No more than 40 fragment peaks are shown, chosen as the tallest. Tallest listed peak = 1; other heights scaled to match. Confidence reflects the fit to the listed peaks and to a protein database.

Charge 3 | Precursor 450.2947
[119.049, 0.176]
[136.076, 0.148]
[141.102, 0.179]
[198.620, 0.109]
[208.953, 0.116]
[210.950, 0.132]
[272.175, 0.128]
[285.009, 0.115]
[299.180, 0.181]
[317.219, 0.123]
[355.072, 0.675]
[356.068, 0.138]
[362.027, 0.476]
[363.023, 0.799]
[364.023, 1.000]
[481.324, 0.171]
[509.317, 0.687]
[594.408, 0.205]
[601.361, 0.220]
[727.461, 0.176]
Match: RAAPLLPTVLLGK
Reliability: probable, 90%
Also possible: -
Molecular formula: C63H113N17O15
Calculated mass: 1347.8602 Da
Share of listed intensity explained: 24%
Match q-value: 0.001
Neutral mass: 1347.862 Da
Ion assignments: 317.219: y3 +LGK, 727.461: y7, 299.180: b3 +RAA, 198.620: b4++ +P, 509.317: b5 +L, 481.324: a5

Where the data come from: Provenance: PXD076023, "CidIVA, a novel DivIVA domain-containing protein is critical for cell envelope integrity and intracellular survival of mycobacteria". Sample conditions: organism: Mycobacterium smegmatis; material: cell lysate immunoprecipitate; treatment: anti-FLAG pull-down; time: 12 h growth. The peptides come from proteins digested with trypsin. Fragmentation was carried out by HCD, with orbitrap as the instrument.